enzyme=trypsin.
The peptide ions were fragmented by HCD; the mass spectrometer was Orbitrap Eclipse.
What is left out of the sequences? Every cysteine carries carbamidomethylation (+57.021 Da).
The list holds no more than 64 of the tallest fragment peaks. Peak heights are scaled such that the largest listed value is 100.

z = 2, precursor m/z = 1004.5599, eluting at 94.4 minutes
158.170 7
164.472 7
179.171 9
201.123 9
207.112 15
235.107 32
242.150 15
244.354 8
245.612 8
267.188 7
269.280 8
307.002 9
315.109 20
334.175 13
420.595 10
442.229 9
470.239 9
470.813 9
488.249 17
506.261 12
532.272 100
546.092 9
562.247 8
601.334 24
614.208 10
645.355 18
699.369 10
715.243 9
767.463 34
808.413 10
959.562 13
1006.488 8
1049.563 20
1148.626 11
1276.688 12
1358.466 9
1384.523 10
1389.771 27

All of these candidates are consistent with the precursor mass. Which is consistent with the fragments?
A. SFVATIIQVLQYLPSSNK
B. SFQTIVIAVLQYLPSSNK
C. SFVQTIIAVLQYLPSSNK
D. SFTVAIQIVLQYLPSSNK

Choice A, SFVATIIQVLQYLPSSNK.

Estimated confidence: 0.99
Ions assigned:
  207.112 a2
  235.107 b2
  242.150 internal-IQ
  334.175 b3
  488.249 b5-H2O
  506.261 b5
  532.272 y5
  601.334 b6-H2O
  645.355 y6
  808.413 y7
  959.562 b9
  1049.563 y9
  1148.626 y10
  1276.688 y11
  1389.771 y12